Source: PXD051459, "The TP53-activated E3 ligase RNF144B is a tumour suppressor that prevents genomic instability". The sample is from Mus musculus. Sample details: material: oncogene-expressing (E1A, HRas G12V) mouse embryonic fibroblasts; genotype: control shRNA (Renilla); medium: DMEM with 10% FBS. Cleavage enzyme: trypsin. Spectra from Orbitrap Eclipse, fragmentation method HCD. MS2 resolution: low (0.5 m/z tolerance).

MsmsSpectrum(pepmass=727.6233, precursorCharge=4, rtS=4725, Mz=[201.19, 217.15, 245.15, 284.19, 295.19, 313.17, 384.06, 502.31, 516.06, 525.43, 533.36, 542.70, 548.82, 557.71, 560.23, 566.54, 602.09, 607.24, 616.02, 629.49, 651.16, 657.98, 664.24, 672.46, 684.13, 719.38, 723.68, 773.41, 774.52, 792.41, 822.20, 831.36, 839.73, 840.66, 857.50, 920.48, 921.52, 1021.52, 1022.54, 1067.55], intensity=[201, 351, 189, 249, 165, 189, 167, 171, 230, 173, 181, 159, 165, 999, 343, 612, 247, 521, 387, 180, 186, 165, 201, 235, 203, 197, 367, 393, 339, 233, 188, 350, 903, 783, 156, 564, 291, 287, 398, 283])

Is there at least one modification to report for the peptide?
None.

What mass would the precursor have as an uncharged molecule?
2906.464 Da, found by subtracting 1.00728 from the m/z and multiplying the difference by 4.

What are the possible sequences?
PFGTLLHTYTVPSQTGGETFTFQIHK
Match probability: 0.99

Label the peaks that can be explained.
ion	m/z
a2	217.15
b2	245.15
y2	284.19
b9++	516.06
y4	525.43
y15+++	560.23
b10++	566.54
b11++	616.02
b6	629.49
y5	672.46
y6	773.41
y15++	839.73
y7	920.48
y7 M+1	921.52
y8	1021.52

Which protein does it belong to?
Histone acetyltransferase type B catalytic subunit (Hat1, Q8BY71), residues 135 to 160.